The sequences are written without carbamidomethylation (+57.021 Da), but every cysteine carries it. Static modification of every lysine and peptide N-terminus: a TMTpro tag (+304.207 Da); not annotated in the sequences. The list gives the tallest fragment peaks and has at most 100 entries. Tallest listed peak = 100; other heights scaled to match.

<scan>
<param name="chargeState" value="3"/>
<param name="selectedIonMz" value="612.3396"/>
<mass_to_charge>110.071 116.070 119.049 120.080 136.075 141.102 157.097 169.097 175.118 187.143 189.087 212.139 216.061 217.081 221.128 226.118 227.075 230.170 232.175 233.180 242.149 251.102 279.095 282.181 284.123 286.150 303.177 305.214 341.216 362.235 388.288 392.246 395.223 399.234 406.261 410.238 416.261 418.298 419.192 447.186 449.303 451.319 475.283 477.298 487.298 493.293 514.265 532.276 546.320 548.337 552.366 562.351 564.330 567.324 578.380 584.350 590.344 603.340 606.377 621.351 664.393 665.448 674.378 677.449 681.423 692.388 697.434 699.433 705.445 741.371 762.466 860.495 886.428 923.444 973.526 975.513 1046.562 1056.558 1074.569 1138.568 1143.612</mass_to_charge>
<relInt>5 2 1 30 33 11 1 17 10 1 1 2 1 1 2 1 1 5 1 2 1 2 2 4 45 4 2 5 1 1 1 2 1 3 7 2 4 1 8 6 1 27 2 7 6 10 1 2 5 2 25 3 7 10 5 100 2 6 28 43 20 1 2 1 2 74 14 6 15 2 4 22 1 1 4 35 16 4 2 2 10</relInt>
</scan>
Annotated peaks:
ion	m/z
y1	175.118
y2	303.177
y3	416.261
y4	487.298
y5	584.350
y6	697.434
y9	1046.562
y10	1143.612
b1	406.261
b2	477.298
b3	564.330
b4	621.351
b5	692.388
b8	975.513
b9	1138.568
y2-NH3	286.150
y3-NH3	399.234
y5-NH3	567.324
b3-H2O	546.320
b4-H2O	603.340
b5-H2O	674.378
a2	449.303
a5	664.393
internal-AP-CO	141.102
internal-AP	169.097
internal-GAP	226.118
internal-LQ	242.149
internal-DY-CO	251.102
internal-DY	279.095
internal-LPA	282.181
internal-PAD	284.123
internal-PALQ	410.238
internal-PADY	447.186
imm. Y	136.075
whole tag	305.214
Shortlist:
1. TASGAPADYLPALQR | secure
Theoretical neutral mass: 1833.9910 Da
Backbone bonds with an ion: 13 of 14
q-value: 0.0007

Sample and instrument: Digestion enzyme: trypsin. The mass spectrometer used for acquisition was Orbitrap Exploris 480. Fragment m/z values are singly charged equivalents where a charge could be assigned, and as recorded otherwise.